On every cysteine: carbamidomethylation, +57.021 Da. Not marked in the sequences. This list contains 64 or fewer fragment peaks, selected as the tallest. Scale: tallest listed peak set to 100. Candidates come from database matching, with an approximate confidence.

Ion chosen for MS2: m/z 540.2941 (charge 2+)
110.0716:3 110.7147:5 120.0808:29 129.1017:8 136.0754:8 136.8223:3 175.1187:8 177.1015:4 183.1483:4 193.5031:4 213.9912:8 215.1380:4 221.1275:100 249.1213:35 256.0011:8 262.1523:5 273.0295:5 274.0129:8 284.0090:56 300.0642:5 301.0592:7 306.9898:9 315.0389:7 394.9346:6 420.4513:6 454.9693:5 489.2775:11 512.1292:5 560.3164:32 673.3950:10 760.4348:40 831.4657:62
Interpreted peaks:
mz,ion
175.1187,y(1)+
262.1523,y(2)+
489.2775,y(4)+
560.3164,y(5)+
673.3950,y(6)+
760.4348,y(7)+
831.4657,y(8)+
249.1213,b(2)+
221.1275,a(2)+
120.0808,F immonium
Best match: TFASLANLSR (very high)
PTMs: none | Chemical formula: C47H78N14O15 | Precursor mass error: -3.2 ppm | Matched intensity: 65% | Bonds covered: 7 of 9 | Taxon: Homo sapiens

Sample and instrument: Taxon: Homo sapiens. enzyme=trypsin. Fragmentation was carried out by HCD.